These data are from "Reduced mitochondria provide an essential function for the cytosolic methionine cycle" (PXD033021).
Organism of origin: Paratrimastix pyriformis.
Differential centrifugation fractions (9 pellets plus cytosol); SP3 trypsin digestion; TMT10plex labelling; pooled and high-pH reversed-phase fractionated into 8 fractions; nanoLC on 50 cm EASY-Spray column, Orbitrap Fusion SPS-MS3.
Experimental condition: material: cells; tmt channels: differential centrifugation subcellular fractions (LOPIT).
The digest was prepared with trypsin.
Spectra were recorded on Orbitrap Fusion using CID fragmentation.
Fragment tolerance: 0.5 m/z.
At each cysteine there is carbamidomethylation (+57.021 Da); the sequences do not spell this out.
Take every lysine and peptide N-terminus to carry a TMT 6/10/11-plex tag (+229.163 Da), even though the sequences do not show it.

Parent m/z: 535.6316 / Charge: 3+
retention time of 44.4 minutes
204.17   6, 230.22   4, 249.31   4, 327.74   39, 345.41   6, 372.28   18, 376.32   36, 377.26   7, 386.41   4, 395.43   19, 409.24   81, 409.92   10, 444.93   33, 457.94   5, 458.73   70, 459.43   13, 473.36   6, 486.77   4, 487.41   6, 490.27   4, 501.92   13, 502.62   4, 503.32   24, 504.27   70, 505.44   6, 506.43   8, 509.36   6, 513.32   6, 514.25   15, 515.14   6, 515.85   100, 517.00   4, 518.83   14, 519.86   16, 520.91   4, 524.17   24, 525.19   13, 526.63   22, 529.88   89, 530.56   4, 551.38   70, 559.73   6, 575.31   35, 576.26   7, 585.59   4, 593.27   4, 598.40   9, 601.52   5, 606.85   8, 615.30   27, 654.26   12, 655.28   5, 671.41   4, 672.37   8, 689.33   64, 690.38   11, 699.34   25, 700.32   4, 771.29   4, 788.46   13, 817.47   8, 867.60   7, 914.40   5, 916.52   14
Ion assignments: y1 +K (376.32), y2 +Q (504.27), y3 +A (575.31), y4 +N (689.33), y5 +V (788.46), b4 (654.26), b4(2+) (327.74), b5 +Y (817.47), b5(2+) (409.24), b6 +V (916.52), b6(2+) (458.73), b7(2+) +N (515.85), b8(2+) +A (551.38), b9(2+) +Q (615.30), y4-H2O (671.41), y4-NH3 (672.37), precursor-H2O(3+) (529.88), y1 iso1 (377.26), y2 iso1 (505.44), y3 iso1 (576.26), b4 iso1 (655.28), y4 iso1 (690.38)
Peptide call: ASHEYVNAQK - 99%
Mods: only the fixed ones
Theoretical neutral mass: 1603.8724 Da
Precursor mass error: +0.4 ppm
Cleavages seen: 6 of 9
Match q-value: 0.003
Observed mass: 1603.873 Da
Termini: one end was not made by the enzyme
Order taken from the database: A1-E4